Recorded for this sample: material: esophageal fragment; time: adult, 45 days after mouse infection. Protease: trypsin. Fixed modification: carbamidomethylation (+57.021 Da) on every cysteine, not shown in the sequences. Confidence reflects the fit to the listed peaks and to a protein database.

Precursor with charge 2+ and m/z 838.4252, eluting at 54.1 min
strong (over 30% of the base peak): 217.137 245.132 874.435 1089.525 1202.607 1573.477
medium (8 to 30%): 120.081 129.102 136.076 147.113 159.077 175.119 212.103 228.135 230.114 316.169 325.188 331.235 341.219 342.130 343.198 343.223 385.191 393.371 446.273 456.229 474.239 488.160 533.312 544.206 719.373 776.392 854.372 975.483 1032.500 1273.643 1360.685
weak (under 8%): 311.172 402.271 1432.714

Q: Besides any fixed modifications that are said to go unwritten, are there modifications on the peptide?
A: Negative.

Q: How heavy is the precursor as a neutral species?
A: That works out to 1674.836 Da: (m/z − 1.00728) × 2.

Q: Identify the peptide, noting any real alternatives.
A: MIASALGGTPEDMALAK
Probability: 99%
Could also be: none found

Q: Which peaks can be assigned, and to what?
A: y1-H2O (129.102) | y1 (147.113) | int(AS) (159.077) | int(ASA-H2O) (212.103) | a2 (217.137) | int(LGG) (228.135) | int(ASA) (230.114) | b2 (245.132) | b3 (316.169) | y3 (331.235) | int(PED) (342.130) | int(IASA) (343.198) | b4-H2O (385.191) | y4 (402.271) | b5-H2O (456.229) | b5 (474.239) | y5 (533.312) | int(PEDMA) (544.206) | y8 (874.435) | y9 (975.483) | y10 (1032.500) | y11 (1089.525) | y12 (1202.607) | y13 (1273.643) | y14 (1360.685)

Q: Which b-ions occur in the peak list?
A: b2, b3 and b5.

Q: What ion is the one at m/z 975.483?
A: The peak at m/z 975.483 belongs to y9, i.e. the last 9 residues (TPEDMALAK), charge 1+.